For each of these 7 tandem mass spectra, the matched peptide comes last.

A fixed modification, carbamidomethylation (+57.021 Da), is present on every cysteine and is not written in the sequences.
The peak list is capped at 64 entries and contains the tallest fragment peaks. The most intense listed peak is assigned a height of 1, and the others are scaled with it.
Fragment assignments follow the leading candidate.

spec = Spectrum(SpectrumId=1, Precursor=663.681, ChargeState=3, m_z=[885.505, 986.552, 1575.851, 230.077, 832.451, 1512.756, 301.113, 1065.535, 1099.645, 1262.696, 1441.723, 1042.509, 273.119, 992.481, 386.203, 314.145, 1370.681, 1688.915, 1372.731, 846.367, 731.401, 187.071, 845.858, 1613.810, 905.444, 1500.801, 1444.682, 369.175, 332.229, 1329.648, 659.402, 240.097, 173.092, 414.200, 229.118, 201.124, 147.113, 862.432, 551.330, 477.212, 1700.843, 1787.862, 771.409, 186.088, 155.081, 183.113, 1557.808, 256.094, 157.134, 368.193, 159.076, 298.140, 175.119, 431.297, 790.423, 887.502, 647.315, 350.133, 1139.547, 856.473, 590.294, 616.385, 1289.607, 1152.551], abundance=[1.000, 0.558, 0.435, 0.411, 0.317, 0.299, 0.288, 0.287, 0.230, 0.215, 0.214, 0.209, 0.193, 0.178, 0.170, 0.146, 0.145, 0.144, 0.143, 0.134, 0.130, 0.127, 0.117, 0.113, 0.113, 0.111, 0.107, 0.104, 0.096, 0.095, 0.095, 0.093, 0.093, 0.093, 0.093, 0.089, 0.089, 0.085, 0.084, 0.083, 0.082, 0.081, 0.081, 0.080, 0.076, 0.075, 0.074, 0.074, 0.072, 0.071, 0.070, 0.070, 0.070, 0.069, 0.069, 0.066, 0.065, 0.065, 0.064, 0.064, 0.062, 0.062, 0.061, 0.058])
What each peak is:
885.505 y(8)
986.552 y(9)
1575.851 y(14)
230.077 b(3)
301.113 b(4)
1099.645 y(10)
1262.696 y(11)
273.119 a(4)
386.203 a(5)
314.145 int GQQ
1688.915 y(15)
1372.731 y(12)-18
187.071 int DA
1500.801 y(13)-18
332.229 y(3)
659.402 y(6)
414.200 b(5)
229.118 int EV
201.124 int EV-28
147.113 y(1)
477.212 int GQQY
186.088 int GQ
1557.808 y(14)-18
159.076 int DA-28
431.297 y(4)
Candidate: GGDALGQQYLTPEEVVGKK (confidence 99%)

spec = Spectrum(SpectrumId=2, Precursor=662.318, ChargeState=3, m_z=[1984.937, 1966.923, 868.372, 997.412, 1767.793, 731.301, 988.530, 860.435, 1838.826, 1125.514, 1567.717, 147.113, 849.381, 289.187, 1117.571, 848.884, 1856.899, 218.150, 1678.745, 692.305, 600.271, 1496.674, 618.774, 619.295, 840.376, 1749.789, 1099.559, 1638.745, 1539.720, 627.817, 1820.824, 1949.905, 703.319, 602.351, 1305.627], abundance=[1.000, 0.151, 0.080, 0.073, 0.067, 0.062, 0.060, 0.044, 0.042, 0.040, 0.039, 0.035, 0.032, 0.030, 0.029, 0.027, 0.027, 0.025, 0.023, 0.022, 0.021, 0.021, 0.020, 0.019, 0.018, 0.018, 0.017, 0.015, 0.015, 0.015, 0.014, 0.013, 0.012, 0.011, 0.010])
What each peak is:
1984.937 precursor
868.372 b(7)
997.412 b(8)
1767.793 b(15)
988.530 y(9)
860.435 y(8)
1838.826 b(16)
1125.514 b(9)
1567.717 b(13)
147.113 y(1)
849.381 b(14)^2 isotope
289.187 y(3)
1117.571 y(10)
848.884 b(14)^2
218.150 y(2)
1678.745 b(14)-18
692.305 b(11)^2
600.271 b(5)
1496.674 b(12)
618.774 b(10)-18^2
840.376 b(14)-17^2
1749.789 b(15)-18
1099.559 y(10)-18
1539.720 a(13)
627.817 y(11)^2
1820.824 b(16)-18
602.351 y(6)
Candidate: ERENAMHEKEELAEAAK (confidence 99%)

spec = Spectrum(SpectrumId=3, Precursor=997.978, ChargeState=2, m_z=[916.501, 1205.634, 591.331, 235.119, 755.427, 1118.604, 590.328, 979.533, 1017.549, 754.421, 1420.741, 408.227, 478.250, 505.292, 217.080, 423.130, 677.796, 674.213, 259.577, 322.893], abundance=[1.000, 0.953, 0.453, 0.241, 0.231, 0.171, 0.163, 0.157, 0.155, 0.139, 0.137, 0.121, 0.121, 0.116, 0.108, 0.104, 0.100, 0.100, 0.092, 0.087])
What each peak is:
916.501 y(9)
1205.634 y(12)
1118.604 y(11)
1017.549 y(10)
505.292 y(5)
217.080 int TD
674.213 b(7)-17
Candidate: TTDSGNDVSTTPNSLGTTVK (confidence 90%)

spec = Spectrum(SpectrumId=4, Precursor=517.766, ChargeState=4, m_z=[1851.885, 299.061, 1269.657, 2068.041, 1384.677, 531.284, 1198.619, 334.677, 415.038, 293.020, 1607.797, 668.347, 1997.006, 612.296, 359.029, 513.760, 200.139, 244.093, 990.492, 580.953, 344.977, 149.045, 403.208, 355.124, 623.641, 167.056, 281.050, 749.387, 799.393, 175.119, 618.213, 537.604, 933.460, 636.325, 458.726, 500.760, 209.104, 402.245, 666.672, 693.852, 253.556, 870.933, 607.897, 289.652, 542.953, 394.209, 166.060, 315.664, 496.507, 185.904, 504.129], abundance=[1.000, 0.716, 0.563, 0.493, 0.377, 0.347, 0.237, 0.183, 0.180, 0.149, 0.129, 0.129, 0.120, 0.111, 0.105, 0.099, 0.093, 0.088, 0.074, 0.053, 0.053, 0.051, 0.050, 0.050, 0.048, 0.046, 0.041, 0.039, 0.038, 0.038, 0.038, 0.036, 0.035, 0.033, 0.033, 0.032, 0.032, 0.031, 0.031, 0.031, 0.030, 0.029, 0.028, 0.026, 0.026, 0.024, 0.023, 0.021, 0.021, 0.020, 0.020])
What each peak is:
1851.885 y(15)-17
1269.657 y(10)
2068.041 precursor
1384.677 y(11)
531.284 y(4)
1198.619 y(9)
334.677 y(5)^2
668.347 y(5)
1997.006 y(16)
200.139 b(2)
244.093 int QD
990.492 y(16)-17^2
580.953 y(14)^3
403.208 y(6)^2
623.641 y(15)^3
749.387 y(12)^2
799.393 b(7)
175.119 y(1)
933.460 y(7)
458.726 y(7)-17^2
209.104 int AH
402.245 y(3)
870.933 y(14)^2
Candidate: AKQDQLDAHKQHHEQVR (confidence 99%)

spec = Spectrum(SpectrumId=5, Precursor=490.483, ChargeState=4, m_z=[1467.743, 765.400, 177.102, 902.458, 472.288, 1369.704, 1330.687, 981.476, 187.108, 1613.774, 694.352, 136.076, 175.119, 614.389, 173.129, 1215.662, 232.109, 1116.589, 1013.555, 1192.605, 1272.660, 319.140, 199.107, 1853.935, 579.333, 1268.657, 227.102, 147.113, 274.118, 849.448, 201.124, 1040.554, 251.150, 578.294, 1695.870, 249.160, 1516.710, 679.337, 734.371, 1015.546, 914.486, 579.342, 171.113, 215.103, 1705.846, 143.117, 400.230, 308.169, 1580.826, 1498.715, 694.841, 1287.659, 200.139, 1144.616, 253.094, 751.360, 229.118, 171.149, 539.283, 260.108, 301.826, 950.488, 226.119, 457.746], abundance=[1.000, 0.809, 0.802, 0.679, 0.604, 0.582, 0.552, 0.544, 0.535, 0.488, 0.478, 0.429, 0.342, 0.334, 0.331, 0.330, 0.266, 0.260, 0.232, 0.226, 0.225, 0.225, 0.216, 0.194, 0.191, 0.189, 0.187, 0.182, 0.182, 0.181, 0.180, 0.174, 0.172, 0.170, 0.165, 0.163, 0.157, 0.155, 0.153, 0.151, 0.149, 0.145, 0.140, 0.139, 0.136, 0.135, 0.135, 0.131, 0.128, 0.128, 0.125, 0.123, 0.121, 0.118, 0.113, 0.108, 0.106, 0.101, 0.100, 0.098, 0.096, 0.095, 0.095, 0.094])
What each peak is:
765.400 y(6)
187.108 a(2)
1613.774 y(13)
136.076 Y immonium
175.119 y(1)
578.294 y(9)^2
1516.710 y(12)
215.103 b(2)
1498.715 y(12)-18
Candidate: DVMPETMFDKNQGYKR (confidence 90%)

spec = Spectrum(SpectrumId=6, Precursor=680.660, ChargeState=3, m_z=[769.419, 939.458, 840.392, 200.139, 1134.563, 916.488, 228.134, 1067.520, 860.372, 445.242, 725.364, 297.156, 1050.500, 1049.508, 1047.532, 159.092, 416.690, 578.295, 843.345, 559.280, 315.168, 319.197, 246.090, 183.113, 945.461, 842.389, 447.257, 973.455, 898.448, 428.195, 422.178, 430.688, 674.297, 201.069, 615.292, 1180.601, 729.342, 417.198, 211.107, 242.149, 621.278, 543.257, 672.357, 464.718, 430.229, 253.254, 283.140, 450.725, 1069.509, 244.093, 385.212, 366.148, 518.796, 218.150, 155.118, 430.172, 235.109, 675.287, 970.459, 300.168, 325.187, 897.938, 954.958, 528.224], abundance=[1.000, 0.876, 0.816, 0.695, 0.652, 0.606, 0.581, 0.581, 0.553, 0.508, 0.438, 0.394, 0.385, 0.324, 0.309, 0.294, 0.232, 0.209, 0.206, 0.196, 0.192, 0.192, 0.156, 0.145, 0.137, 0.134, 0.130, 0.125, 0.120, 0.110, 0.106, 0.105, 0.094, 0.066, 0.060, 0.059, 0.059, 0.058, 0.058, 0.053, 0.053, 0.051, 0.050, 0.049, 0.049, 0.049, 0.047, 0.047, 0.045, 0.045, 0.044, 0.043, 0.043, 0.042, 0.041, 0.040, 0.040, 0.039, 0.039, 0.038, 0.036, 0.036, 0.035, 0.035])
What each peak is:
939.458 y(8)
840.392 y(7)
200.139 y(2)-18
228.134 int QV
1067.520 y(9)
860.372 b(7)
725.364 y(6)
1050.500 y(9)-17
1049.508 y(9)-18
159.092 W immonium
578.295 y(5)
843.345 b(7)-17
319.197 y(3)
246.090 b(2)
945.461 a(8)
447.257 y(4)
973.455 b(8)
422.178 b(7)-17^2
430.688 b(7)^2
674.297 b(6)
1180.601 y(10)
242.149 int IQ
543.257 int DQWI
430.229 y(4)-17
244.093 int DQ
218.150 y(2)
430.172 int DQW
300.168 int WI
897.938 y(15)^2
954.958 y(16)^2
528.224 b(5)-18
Candidate: MNGKDQWIQVDFMQTAK (confidence 99%)

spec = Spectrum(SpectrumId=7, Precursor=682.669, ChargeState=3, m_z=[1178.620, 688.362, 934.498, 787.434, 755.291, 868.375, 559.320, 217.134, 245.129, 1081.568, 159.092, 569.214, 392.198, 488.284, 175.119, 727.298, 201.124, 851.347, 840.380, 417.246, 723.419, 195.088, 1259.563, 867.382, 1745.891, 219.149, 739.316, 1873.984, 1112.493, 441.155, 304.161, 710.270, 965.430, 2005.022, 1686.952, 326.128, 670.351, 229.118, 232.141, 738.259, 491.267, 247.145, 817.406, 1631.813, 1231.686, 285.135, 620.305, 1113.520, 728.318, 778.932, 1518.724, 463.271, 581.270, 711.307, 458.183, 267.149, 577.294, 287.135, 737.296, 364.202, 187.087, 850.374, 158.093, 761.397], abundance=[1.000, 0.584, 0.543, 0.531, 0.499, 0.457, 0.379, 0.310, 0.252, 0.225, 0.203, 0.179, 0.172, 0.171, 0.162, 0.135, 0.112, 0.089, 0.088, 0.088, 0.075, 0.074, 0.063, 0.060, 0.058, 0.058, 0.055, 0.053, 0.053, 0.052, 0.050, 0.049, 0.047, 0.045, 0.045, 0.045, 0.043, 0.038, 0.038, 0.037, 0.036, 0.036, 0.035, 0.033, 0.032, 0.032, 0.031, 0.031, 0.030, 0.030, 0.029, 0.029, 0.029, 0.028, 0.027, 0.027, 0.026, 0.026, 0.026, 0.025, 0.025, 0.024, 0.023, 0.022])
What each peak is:
1178.620 y(10)
688.362 y(6)
934.498 y(8)
787.434 y(7)
755.291 b(6)
868.375 b(7)
559.320 y(5)
217.134 int PF-28
245.129 int PF
1081.568 y(9)
159.092 W immonium
569.214 b(5)
392.198 int PFF
488.284 y(4)
175.119 y(1)
727.298 a(6)
201.124 int VE-28
851.347 b(7)-17
840.380 a(7)
417.246 y(3)
195.088 b(2)
1259.563 b(10)
219.149 int FV-28
1112.493 b(9)
441.155 b(4)
304.161 y(2)
965.430 b(8)
326.128 b(3)
670.351 y(6)-18
229.118 int VE
738.259 b(6)-17
491.267 int PFFV
247.145 int FV
620.305 int PFFVE
287.135 y(2)-17
850.374 b(7)-18
158.093 y(1)-17
Candidate: GHMDQWLPFFVEAALER (confidence 99%)

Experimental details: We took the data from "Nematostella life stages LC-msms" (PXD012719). The sample under study is from Nematostella vectensis. Proteins were digested with trypsin. Note that the instrument was Q Exactive. Multiply charged fragments may be listed at their singly charged m/z, since the data were charge-deconvoluted.